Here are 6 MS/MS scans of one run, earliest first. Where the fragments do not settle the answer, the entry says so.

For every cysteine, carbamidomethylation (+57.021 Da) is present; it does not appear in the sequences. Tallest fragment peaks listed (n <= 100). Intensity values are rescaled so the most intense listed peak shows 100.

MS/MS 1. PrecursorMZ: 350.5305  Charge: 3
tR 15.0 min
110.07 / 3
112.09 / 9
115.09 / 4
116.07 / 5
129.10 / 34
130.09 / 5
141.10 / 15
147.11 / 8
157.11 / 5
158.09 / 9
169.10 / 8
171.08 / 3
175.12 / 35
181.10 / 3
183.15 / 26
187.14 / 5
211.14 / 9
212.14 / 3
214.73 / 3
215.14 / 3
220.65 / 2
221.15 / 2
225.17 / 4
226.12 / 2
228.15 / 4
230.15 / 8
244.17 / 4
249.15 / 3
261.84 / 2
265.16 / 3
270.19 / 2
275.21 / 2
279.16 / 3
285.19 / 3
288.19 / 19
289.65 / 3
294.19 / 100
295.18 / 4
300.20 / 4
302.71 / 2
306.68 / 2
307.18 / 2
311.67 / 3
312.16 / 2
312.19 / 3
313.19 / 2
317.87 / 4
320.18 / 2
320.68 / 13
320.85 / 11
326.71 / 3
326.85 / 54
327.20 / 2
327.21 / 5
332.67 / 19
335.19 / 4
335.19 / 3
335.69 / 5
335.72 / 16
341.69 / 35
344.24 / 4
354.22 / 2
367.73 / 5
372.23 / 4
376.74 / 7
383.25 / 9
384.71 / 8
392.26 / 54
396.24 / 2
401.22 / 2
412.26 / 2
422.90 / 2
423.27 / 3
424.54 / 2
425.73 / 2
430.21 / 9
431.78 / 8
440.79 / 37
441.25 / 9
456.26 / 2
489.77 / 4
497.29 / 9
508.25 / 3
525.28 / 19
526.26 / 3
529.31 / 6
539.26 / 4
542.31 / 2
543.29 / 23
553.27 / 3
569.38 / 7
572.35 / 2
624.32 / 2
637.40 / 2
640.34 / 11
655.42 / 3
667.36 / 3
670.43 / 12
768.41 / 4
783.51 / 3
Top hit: APLTKPS(ph)KK
Conf.: 0.99
Calculated monoisotopic mass: 1048.5682 Da
Protein match: Cell cycle exit and neuronal differentiation protein 1 (CEND1, Q8N111)
Species: Homo sapiens
Fragment annotation: 129.10 -> y1-H2O+; 130.09 -> y1-NH3+; 141.10 -> a2+; 147.11 -> y1+; 169.10 -> b2+; 221.15 -> y4-H3PO4++; 275.21 -> y2+; 285.19 -> y5-H3PO4++; 312.19 -> internal PLT; 317.87 -> precursor-H3PO4+++; 326.85 -> y8+++; 327.20 -> internal TKP; 335.72 -> y6-H3PO4++; 384.71 -> y6++; 392.26 -> y7-H3PO4++; 440.79 -> y8-H3PO4++; 441.25 -> y7++; 489.77 -> y8++; 539.26 -> y4+; 569.38 -> y5-H3PO4+; 667.36 -> y5+; 670.43 -> y6-H3PO4+; 768.41 -> y6+; 783.51 -> y7-H3PO4+

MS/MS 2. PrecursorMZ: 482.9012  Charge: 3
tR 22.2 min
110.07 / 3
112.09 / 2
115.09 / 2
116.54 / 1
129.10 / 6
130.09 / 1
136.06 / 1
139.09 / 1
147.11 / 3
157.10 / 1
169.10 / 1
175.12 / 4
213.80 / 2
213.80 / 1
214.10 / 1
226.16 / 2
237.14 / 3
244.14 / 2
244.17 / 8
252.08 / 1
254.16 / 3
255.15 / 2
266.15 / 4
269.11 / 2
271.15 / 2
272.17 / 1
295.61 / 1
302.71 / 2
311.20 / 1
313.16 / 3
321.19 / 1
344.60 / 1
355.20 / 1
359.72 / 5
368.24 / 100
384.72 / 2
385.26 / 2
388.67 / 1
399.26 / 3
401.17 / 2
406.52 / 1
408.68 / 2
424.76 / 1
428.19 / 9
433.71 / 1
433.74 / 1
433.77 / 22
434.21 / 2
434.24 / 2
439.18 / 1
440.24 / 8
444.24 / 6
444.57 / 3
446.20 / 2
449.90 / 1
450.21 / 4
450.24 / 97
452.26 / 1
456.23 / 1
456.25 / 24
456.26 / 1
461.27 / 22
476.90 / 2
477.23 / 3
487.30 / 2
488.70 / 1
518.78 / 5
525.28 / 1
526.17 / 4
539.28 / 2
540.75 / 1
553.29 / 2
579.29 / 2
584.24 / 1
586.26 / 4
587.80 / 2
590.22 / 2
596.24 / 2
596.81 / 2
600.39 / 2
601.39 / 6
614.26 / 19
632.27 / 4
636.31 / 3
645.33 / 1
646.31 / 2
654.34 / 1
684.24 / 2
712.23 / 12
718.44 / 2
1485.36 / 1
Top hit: RSS(ph)DGEPRPLPR
Conf.: 0.98
Calculated monoisotopic mass: 1445.6776 Da
Protein match: Adenomatous polyposis coli protein 2 (APC2, O95996)
Species: Homo sapiens
Fragment annotation: 112.09 -> Imm-R-NH3; 175.12 -> y1+; 244.14 -> b2+; 254.16 -> y2-H2O+; 255.15 -> y2-NH3+; 272.17 -> y2+; 311.20 -> y5-NH3++; 313.16 -> b3-H3PO4+; 359.72 -> y6-NH3++; 368.24 -> y6++; 385.26 -> y3+; 428.19 -> b4-H3PO4+; 434.21 -> b8-H3PO4++; 450.24 -> precursor-H3PO4+++; 452.26 -> y8-H2O++; 461.27 -> y8++; 476.90 -> precursor-H2O+++; 477.23 -> precursor-NH3+++; 518.78 -> y9++; 526.17 -> b4+; 539.28 -> b10-H3PO4++; 553.29 -> y10-H3PO4++; 587.80 -> b11-H3PO4++; 596.81 -> y11-H3PO4++; 614.26 -> b6-H3PO4+; 684.24 -> a6+; 712.23 -> b6+; 718.44 -> y6-NH3+

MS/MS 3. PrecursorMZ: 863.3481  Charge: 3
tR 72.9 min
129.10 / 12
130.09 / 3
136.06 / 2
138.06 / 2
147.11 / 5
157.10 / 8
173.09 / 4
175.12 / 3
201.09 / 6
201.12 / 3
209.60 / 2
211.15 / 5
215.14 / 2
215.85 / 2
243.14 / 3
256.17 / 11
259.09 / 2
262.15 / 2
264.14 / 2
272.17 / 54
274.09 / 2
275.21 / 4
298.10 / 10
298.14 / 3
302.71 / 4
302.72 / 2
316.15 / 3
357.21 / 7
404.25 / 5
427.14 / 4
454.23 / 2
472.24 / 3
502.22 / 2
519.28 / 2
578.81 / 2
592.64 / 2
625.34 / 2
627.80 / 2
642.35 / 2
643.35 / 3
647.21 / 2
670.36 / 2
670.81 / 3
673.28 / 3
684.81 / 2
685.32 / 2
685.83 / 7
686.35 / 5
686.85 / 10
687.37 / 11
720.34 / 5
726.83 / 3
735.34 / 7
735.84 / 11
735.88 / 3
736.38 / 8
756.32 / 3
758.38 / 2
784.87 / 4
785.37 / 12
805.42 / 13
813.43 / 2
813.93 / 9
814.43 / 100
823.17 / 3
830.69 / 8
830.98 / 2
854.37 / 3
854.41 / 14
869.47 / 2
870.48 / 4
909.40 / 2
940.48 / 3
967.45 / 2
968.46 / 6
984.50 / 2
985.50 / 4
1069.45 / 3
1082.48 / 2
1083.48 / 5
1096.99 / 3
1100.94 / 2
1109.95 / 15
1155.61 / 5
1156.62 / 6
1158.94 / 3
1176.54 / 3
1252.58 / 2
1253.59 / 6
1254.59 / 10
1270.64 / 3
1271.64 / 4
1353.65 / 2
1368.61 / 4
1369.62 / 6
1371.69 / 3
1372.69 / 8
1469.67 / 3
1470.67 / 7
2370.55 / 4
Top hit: CHEFVTFS(ph)CPGADKGPDTDDPR
Conf.: 0.45
Close rivals: CHEFVT(ph)FSCPGADKGPDTDDPR, probability 0.25; CHEFVTFSCPGADKGPDT(ph)DDPR, probability 0.20
Too few site-determining ions to place the modification firmly.
Protein match: Protein kinase C alpha type (PRKCA, P17252)
Species: Homo sapiens
Fragment annotation (first sequence): 175.12 -> y1+; 272.17 -> y2+; 298.10 -> b2+; 427.14 -> b3+; 670.81 -> y13++; 673.28 -> b5+; 756.32 -> b6-H2O+; 830.69 -> precursor-H3PO4+++; 854.37 -> y8-H2O+; 909.40 -> y17-H3PO4++; 1096.99 -> y20-H3PO4++; 1109.95 -> b20-H3PO4++; 1158.94 -> b20++

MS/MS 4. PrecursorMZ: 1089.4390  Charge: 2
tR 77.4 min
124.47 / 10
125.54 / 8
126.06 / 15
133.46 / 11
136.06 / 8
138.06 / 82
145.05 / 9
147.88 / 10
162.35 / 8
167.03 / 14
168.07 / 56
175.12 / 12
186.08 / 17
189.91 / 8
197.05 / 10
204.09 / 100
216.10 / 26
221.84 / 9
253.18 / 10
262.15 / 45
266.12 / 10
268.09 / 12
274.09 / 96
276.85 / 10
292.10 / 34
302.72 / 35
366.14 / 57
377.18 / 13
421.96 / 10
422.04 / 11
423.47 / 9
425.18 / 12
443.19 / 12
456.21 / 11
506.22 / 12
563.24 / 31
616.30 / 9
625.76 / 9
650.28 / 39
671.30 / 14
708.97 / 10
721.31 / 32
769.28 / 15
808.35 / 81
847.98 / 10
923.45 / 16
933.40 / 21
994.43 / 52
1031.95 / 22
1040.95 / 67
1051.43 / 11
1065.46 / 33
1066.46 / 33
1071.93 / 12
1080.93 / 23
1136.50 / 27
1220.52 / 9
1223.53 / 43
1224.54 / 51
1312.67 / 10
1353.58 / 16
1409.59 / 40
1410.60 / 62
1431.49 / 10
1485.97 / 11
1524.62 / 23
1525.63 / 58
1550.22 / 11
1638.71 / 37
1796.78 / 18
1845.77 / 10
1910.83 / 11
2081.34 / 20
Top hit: SQS(ph)GTLDGESAAWSASGEDSR
Conf.: 0.60
Close rivals: SQSGT(ph)LDGESAAWSASGEDSR, probability 0.30; S(ph)QSGTLDGESAAWSASGEDSR, probability 0.05
Too few site-determining ions to place the modification firmly.
Protein match: Tuberin (TSC2, P49815)
Species: Homo sapiens
Fragment annotation (first sequence): 175.12 -> y1+; 216.10 -> b2+; 262.15 -> y2+; 377.18 -> y3+; 443.19 -> b5-H3PO4+; 506.22 -> y4+; 563.24 -> y5+; 650.28 -> y6+; 671.30 -> b7-H3PO4+; 721.31 -> y7+; 769.28 -> b7+; 808.35 -> y8+; 994.43 -> y9+; 1065.46 -> y10+; 1066.46 -> y10+ isotope; 1080.93 -> precursor-NH3++; 1136.50 -> y11+; 1223.53 -> y12+; 1224.54 -> y12+ isotope; 1409.59 -> y14+; 1410.60 -> y14+ isotope; 1524.62 -> y15+

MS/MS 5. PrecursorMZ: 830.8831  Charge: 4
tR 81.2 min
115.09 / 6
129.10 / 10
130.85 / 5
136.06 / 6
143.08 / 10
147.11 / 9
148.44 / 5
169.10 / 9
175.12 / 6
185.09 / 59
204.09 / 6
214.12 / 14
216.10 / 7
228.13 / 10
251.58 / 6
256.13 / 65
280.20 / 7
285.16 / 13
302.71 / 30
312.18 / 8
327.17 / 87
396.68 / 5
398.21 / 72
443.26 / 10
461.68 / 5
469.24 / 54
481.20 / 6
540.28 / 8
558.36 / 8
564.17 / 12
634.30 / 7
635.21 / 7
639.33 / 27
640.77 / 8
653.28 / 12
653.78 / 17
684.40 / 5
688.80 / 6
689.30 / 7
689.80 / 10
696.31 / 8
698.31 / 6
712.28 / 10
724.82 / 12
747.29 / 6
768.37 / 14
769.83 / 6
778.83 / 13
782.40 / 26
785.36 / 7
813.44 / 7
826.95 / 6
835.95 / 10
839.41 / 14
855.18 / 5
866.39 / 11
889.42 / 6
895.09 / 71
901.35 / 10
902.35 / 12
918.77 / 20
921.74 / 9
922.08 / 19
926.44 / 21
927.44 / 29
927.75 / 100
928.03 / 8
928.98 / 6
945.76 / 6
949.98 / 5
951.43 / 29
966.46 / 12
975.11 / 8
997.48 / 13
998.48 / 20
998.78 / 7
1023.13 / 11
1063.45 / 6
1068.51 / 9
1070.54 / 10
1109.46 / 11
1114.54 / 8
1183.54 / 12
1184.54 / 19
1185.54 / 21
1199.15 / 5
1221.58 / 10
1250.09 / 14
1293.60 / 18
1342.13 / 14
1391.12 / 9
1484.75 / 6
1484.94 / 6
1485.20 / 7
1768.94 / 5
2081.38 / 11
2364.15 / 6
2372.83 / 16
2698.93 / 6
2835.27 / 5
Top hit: (ac)-AAAAAAAPSGGGGGGEEERLEEKS(ph)EDQDLQGLK
Conf.: 0.90
Calculated monoisotopic mass: 3319.4842 Da
Protein match: Isoform B of Methyl-CpG-binding protein 2 (MECP2, P51608-2)
Species: Homo sapiens
Fragment annotation: 115.09 -> internal AA-CO; 129.10 -> y1-H2O+; 143.08 -> internal AA; 147.11 -> y1+; 169.10 -> internal AP; 185.09 -> b2+; 214.12 -> internal AAA; 228.13 -> a3+; 256.13 -> b3+; 285.16 -> internal AAAA; 327.17 -> b4+; 398.21 -> b5+; 469.24 -> b6+; 540.28 -> b7+; 558.36 -> y5+; 866.39 -> y24+++; 926.44 -> b21++; 927.75 -> y26+++; 949.98 -> y16-H3PO4++; 951.43 -> y27+++; 975.11 -> y28+++; 998.78 -> y29+++; 1114.54 -> y10-H3PO4+; 1221.58 -> y23-H3PO4++; 1250.09 -> y24-H3PO4++; 1293.60 -> y25-H3PO4++; 1342.13 -> y26-H3PO4++; 1391.12 -> y26++

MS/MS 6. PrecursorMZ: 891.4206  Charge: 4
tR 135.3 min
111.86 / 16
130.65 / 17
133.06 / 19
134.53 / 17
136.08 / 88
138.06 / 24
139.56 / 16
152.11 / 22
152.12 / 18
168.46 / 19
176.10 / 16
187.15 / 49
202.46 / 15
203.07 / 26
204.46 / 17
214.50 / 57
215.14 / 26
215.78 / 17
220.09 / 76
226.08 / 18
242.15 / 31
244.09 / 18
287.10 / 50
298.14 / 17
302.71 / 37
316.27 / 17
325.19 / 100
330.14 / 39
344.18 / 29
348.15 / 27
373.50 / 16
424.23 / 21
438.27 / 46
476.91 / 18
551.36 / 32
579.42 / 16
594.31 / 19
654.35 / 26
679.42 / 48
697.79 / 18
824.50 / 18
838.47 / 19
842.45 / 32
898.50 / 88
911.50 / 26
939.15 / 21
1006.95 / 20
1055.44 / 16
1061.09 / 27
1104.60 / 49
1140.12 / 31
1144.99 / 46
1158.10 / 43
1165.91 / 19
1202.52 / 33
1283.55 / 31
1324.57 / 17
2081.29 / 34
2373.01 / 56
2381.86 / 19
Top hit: TLENPVLAS(ph)PPKEDEDGASEENYVPVQLLQSN
Conf.: 0.75
Close rivals: TLENPVLASPPKEDEDGAS(ph)EENYVPVQLLQSN, probability 0.10; TLENPVLASPPKEDEDGASEENY(ph)VPVQLLQSN, probability 0.05
Too few site-determining ions to place the modification firmly.
Protein match: Transient receptor potential cation channel subfamily V member 2 (TRPV2, Q9Y5S1)
Species: Homo sapiens
Fragment annotation (first sequence): 133.06 -> y1+; 136.08 -> Imm-Y; 187.15 -> a2+; 203.07 -> y2-NH3+; 215.14 -> b2+; 220.09 -> y2+; 244.09 -> internal DGA; 325.19 -> internal PVQ; 330.14 -> y3-H2O+; 344.18 -> b3+; 348.15 -> y3+; 438.27 -> internal PVQL; 551.36 -> internal PVQLL; 654.35 -> b6+; 679.42 -> internal PVQLLQ; 838.47 -> b8+; 898.50 -> y8+; 1006.95 -> b19-H2O++; 1144.99 -> b21++; 1283.55 -> b23++; 1324.57 -> b24-NH3++

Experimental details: The biological material was derived from Homo sapiens. Conditions of this sample: material: brain tissue, perirhinal cortex; clinical group: Alzheimer's disease (Braak stage III-IV); extract: Fe(III)-IMAC phosphopeptide enrichment. The peptides come from proteins digested with trypsin. Setup: Q Exactive HF, HCD.